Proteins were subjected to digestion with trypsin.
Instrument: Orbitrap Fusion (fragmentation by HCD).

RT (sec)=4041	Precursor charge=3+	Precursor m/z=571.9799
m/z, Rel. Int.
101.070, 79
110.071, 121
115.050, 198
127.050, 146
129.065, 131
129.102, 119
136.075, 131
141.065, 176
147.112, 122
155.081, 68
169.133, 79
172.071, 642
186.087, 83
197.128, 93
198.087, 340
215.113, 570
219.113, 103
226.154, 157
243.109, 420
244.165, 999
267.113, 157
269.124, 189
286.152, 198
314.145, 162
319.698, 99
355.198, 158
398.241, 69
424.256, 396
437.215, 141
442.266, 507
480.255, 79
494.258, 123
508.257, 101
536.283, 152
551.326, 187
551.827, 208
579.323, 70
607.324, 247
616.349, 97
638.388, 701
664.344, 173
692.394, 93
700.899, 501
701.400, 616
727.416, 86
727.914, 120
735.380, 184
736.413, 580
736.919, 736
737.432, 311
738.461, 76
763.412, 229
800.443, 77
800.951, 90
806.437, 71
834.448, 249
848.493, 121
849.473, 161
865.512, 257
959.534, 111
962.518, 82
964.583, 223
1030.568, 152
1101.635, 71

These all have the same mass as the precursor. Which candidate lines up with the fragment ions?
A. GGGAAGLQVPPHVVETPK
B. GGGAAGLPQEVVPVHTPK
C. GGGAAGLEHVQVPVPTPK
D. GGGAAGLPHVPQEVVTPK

Option C. In terms of matched b and y ions, the counts are 10 for A, 9 for B, 16 for C and 9 for D.

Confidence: 99%
Fragment matches:
101.070 → imm Q
110.071 → imm H
115.050 → b2
129.065 → int GA
129.102 → y1-H2O
147.112 → y1
169.133 → int VP-CO
172.071 → b3
186.087 → int GGA
197.128 → int VP
215.113 → a4
226.154 → y2-H2O
243.109 → b4
244.165 → y2
286.152 → a5
314.145 → b5
319.698 → y6(2+)
424.256 → y4-H2O
437.215 → int GLEH
442.266 → y4
551.326 → y10(2+)
551.827 → y10(2+) isotope
607.324 → y11-NH3(2+)
638.388 → y6
692.394 → y13-NH3(2+)
700.899 → y13(2+)
701.400 → y13(2+) isotope
727.416 → y14-H2O(2+)
727.914 → y14-NH3(2+)
736.413 → y14(2+)
736.919 → y14(2+) isotope
763.412 → y15-NH3(2+)
800.443 → y16(2+)
800.951 → y16(2+) isotope
848.493 → y8-NH3
865.512 → y8
964.583 → y9
1101.635 → y10